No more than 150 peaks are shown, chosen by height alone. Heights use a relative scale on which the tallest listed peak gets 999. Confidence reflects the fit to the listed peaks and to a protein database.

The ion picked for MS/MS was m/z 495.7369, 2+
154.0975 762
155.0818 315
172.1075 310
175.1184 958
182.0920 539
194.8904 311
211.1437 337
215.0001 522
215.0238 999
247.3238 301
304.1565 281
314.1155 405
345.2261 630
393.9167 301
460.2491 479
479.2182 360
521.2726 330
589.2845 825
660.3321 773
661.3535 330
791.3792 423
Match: QAMAEDAVR [99%]
Modified residues: none
Elemental formula: C39H67N13O15S
Monoisotopic mass: 989.4600 Da
Error: -0.8 ppm
Intensity explained: 51%
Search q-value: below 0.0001
Protein: Alanine racemase (alr, P9WQA9)
Protein positions: 157-165
Taxon: Mycobacterium tuberculosis
Neutral mass: 989.459 Da
Order not shown by the fragments: Q1-A2, A7-V8
Peak annotations: 172.1075 a2, 175.1184 y1, 182.0920 b2-18, 314.1155 b3-17, 345.2261 y3, 460.2491 y4, 589.2845 y5, 660.3321 y6, 791.3792 y7

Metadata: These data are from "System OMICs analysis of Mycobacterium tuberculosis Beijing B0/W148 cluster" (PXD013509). The sample analysed here came from Mycobacterium tuberculosis. Conditions of this sample: material: cells; medium: Middlebrook 7H9 with OADC; extract: whole-cell lysate, in-gel trypsin digest. The proteins underwent trypsin digestion. Tandem mass spectra were obtained on Q Exactive.